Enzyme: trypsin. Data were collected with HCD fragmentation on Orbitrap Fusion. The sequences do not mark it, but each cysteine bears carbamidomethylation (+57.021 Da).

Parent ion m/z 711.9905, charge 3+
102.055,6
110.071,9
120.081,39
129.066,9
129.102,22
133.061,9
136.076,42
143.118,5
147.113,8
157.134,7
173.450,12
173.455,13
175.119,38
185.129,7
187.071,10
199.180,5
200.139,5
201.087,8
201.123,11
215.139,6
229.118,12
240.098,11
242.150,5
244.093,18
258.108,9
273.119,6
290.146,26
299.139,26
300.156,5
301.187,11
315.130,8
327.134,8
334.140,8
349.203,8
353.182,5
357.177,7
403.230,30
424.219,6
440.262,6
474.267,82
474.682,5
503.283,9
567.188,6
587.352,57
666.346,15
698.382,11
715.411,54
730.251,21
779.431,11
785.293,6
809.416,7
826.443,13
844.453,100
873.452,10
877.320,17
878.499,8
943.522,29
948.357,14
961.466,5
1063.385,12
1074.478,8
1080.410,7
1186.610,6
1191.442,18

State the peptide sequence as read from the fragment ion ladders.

The precursor at m/z 711.9905, charge 3+, has a neutral mass of 2132.950 Da.

Beginning at water plus a proton (19.018), read the y ions from the C-terminus:
y1 175.119: +156.101 = R
y2 290.146: +115.027 = D
y3 403.230: +113.084 = L/I
y4 474.267: +71.037 = A
y5 587.352: +113.085 = L/I
y6 715.411: +128.059 = Q
y7 844.453: +129.042 = E
y8 943.522: +99.069 = V
y10 1186.610: +243.088 = perhaps D + Q, or E + N, or G + W (order unknown)
From: last y ion; to: whole peptide (MH+); difference: 947.35 = a gap, not read here

Stepping through the b ions from the N-terminus, beginning from a proton (1.007):
b2 327.134: +326.127 = possibly Y + Y
b 730.251: +403.117 = a gap, not read here
b 877.320: +147.069 = F
b 948.357: +71.037 = A
b 1063.385: +115.028 = D
b 1191.442: +128.057 = Q

Reading, N- to C-terminus: <326.127><403.117>FADQVEQLALDR (unresolved stretches are given as masses). L stands for leucine or isoleucine, which have the same mass.

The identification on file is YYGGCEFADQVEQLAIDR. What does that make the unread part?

326.127 = YY (calculated 326.127)
403.117 = GGC[Carbamidomethyl]E (calculated 403.116)
The peptide's calculated mass is 2132.947 Da.

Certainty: 99%
Fragment ions: 175.12 is y1 | 290.15 is y2 | 403.23 is y3 | 474.27 is y4 | 587.35 is y5 | 715.41 is y6 | 844.45 is y7 | 943.52 is y8 | 1186.61 is y10 | 327.13 is b2 | 730.25 is b6 | 877.32 is b7 | 948.36 is b8 | 1063.39 is b9 | 1191.44 is b10 | 273.12 is y2-NH3 | 698.38 is y6-NH3 | 349.20 is y6-H2O 2+ | 826.44 is y7-H2O | 299.14 is a2 | 157.13 is int. LA-CO | 185.13 is int. LA | 187.07 is int. AD | 201.12 is int. VE-CO | 229.12 is int. VE | 240.10 is int. EQ-H2O | 242.15 is int. QL | 244.09 is int. DQ | 258.11 is int. EQ | 300.16 is int. AID | 315.13 is int. ADQ | 334.14 is int. FAD | 357.18 is int. QVE | 102.06 is E immonium | 120.08 is F immonium | 136.08 is Y immonium